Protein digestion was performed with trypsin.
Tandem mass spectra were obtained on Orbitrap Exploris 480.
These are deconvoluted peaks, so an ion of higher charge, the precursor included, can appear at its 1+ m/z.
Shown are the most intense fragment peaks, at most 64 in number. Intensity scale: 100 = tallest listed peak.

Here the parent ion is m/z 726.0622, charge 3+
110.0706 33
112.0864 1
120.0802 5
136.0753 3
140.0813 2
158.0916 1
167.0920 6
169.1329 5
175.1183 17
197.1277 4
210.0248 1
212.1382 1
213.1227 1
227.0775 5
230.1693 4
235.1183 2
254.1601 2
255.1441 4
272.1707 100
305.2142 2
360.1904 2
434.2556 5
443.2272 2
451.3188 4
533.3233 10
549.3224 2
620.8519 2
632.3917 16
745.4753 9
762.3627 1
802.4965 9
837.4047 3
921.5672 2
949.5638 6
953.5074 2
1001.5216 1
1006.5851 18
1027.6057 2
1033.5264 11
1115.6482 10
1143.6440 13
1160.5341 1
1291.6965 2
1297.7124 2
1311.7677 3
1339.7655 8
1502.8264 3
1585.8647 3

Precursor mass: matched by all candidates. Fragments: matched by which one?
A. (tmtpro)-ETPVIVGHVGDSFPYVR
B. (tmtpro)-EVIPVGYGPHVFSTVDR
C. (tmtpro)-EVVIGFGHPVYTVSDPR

C
Matched b and y ions by option: 3 for A, 4 for B and 16 for C.

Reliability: firm, 99%
What each peak is:
- 272.1707: y(2)
- 110.0706: immonium H
- 1006.5851: b(7)
- 175.1183: y(1)
- 632.3917: b(3)
- 1143.6440: b(8)
- 1033.5264: y(9)
- 533.3233: b(2)
- 1115.6482: a(8)
- 745.4753: b(4)
- 802.4965: b(5)
- 1339.7655: b(10)
- 949.5638: b(6)
- 434.2556: b(1)
- 120.0802: immonium F
- 169.1329: internal PV-CO
- 255.1441: y(2)-NH3
- 197.1277: internal PV
- 1585.8647: b(12)-H2O
- 1502.8264: b(11)
- 1311.7677: a(10)
- 837.4047: y(7)
- 136.0753: immonium Y
- 360.1904: internal PVY
- 254.1601: y(2)-H2O
- 305.2142: intact tag
- 921.5672: a(6)
- 235.1183: internal HP
- 620.8519: b(9)++
- 158.0916: y(1)-NH3
- 112.0864: immonium R-NH3
- 1001.5216: b(16)++